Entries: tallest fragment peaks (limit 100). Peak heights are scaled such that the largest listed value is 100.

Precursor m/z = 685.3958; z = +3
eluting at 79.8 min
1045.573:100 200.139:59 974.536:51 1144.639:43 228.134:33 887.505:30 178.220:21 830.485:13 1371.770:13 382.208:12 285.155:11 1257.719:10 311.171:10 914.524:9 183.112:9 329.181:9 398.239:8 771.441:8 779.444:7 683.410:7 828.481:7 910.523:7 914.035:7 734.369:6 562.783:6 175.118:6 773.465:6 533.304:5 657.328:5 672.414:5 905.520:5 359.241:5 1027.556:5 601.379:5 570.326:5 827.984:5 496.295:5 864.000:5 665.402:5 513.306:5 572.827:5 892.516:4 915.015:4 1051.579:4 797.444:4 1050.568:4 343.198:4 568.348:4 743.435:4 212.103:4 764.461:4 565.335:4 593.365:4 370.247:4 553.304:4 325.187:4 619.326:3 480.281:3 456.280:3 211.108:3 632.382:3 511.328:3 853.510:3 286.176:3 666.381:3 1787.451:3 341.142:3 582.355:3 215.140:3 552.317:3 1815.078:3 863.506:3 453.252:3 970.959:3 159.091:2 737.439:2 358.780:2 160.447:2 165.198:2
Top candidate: NLTALGLNLVASGGTAK(+114.04)ALR [high, 99%]
Modified residues: a diglycine remnant of ubiquitin on K17; Matched intensity: 78%; Bonds covered: 17 of 19; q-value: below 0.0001; Taxon: Homo sapiens; Measured neutral mass: 2053.166 Da; Residues whose order the peaks leave open: N1-L2, A18-L19
Annotated peaks: 1045.57 [y10+], 200.14 [a2+], 974.54 [y9+], 1144.64 [y11+], 228.13 [b2+], 887.51 [y8+], 830.49 [y7+], 1371.77 [y13+], 382.21 [b4-H2O+], 285.16 [internal GLN], 1257.72 [y12+], 311.17 [b3-H2O+], 329.18 [b3+], 398.24 [internal LGLN], 771.44 [y15++], 779.44 [b8-H2O+], 683.41 [b7+], 828.48 [y16++ M+1], 910.52 [b9+], 914.04 [y18++], 175.12 [y1+], 773.47 [y6+], 672.41 [y5+], 905.52 [y18-NH3++], 359.24 [y3+], 1027.56 [y10-H2O+], 601.38 [y4+], 570.33 [b6+], 827.98 [y16++], 864.00 [y17++ M+1], 665.40 [b7-H2O+], 513.31 [b5+], 572.83 [y11++], 892.52 [b9-H2O+], 797.44 [b8+], 343.20 [internal TALG], 553.30 [b6-NH3+], 211.11 [b2-NH3+], 286.18 [internal LTA], 666.38 [b7-NH3+], 215.14 [internal LT], 552.32 [b6-H2O+], 863.51 [y17++]

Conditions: Sample from Homo sapiens. The enzyme used for digestion was trypsin. Peptides were fragmented with HCD and the spectra were recorded on Orbitrap Fusion Lumos.